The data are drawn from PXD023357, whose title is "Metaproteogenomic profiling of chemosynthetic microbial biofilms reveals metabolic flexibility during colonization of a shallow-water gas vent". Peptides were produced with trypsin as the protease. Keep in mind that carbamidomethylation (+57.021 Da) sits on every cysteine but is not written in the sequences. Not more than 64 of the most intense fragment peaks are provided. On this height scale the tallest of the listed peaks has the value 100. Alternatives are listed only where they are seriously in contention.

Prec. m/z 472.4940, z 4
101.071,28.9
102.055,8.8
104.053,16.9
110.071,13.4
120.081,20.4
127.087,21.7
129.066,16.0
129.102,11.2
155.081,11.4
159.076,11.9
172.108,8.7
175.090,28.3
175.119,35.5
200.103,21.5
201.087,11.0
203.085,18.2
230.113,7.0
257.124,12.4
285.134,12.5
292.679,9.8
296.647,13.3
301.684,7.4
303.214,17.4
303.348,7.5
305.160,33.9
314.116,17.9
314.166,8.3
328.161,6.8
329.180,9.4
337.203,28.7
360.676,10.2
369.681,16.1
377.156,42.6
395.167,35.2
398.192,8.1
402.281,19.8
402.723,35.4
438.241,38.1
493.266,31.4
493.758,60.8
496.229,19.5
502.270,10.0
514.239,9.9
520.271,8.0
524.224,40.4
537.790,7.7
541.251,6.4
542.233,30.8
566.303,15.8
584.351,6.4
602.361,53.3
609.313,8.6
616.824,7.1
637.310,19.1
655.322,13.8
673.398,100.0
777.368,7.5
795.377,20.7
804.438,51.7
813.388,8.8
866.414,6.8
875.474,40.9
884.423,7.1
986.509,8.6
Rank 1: EQHFITGAQAMAEAVKR
P(correct): 0.99
Competing matches: none
Precursor error: +0.0 ppm
Matched intensity: 85%
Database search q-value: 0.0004
Annotation:
101.071,28.9 <Q immonium>
102.055,8.8 <a1>
104.053,16.9 <M immonium>
110.071,13.4 <H immonium>
120.081,20.4 <F immonium>
127.087,21.7 <?>
129.066,16.0 <internal GA>
129.102,11.2 <?>
155.081,11.4 <?>
159.076,11.9 <internal TG>
172.108,8.7 <internal AQ-CO>
175.090,28.3 <internal AM-CO>
175.119,35.5 <y1>
200.103,21.5 <internal AQ>
201.087,11.0 <internal AE>
203.085,18.2 <internal AM>
230.113,7.0 <a2>
257.124,12.4 <internal GAQ>
285.134,12.5 <internal HF>
292.679,9.8 <y5-H2O++>
296.647,13.3 <?>
301.684,7.4 <y5++>
303.214,17.4 <y2>
303.348,7.5 <?>
305.160,33.9 <?>
314.116,17.9 <?>
314.166,8.3 <?>
328.161,6.8 <b5++>
329.180,9.4 <?>
337.203,28.7 <y6++>
360.676,10.2 <?>
369.681,16.1 <b6-H2O++>
377.156,42.6 <b3-H2O>
395.167,35.2 <b3>
398.192,8.1 <b7-H2O++>
402.281,19.8 <y3>
402.723,35.4 <y7++>
438.241,38.1 <y8++>
493.266,31.4 <y9-H2O++>
493.758,60.8 <y9-NH3++>
496.229,19.5 <?>
502.270,10.0 <y9++>
514.239,9.9 <a4>
520.271,8.0 <?>
524.224,40.4 <b4-H2O>
537.790,7.7 <y10++>
541.251,6.4 <?>
542.233,30.8 <b4>
566.303,15.8 <y11++>
584.351,6.4 <y5-H2O>
602.361,53.3 <y5>
609.313,8.6 <?>
616.824,7.1 <y12++>
637.310,19.1 <b5-H2O>
655.322,13.8 <b5>
673.398,100.0 <y6>
777.368,7.5 <?>
795.377,20.7 <b7-H2O>
804.438,51.7 <y7>
813.388,8.8 <b7>
866.414,6.8 <b8-H2O>
875.474,40.9 <y8>
884.423,7.1 <b8>
986.509,8.6 <y9-NH3>